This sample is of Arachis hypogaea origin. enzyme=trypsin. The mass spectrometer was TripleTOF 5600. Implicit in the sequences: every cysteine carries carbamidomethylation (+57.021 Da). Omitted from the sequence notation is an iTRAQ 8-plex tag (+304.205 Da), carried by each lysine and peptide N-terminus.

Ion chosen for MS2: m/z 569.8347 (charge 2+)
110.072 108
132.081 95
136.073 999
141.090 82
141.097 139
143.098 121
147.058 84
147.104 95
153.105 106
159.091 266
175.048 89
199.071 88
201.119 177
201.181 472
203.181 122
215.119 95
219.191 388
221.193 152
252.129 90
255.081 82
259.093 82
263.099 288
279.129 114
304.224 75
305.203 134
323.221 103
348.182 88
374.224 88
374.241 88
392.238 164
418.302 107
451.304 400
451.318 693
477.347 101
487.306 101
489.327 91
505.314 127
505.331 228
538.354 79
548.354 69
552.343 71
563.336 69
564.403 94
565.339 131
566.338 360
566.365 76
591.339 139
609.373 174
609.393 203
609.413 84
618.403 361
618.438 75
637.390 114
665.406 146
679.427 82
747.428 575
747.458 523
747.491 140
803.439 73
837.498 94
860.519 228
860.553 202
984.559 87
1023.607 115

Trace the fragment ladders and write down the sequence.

The precursor's neutral mass is 1137.655 Da, given m/z 569.8347 and charge 2+.

From a start of one proton (1.007), the b ions read from the N-terminal end:
b1 392.238: +391.231 = S with the terminal +304.21
b2 505.331: +113.093 = L/I
b3 618.403: +113.072 = L/I
b4 747.458: +129.055 = E
b5 860.553: +113.095 = L/I
b6 1023.607: +163.054 = Y
Remainder from the last b ion to MH+ minus water: 97.04 = P

Answer: the peptide is SLIEIYP, with calculated mass 1137.659 Da. The masses do not tell L from I, so that choice is not read from the ladders.

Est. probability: 85%
Could also be: SIIEIYP (confidence 10%)
Peak annotations, assuming the first: 279.129 = y2 | 747.428 = y6 | 392.238 = b1 | 505.331 = b2 | 618.403 = b3 | 747.458 = b4 | 860.553 = b5 | 1023.607 = b6 | 136.073 = immonium Y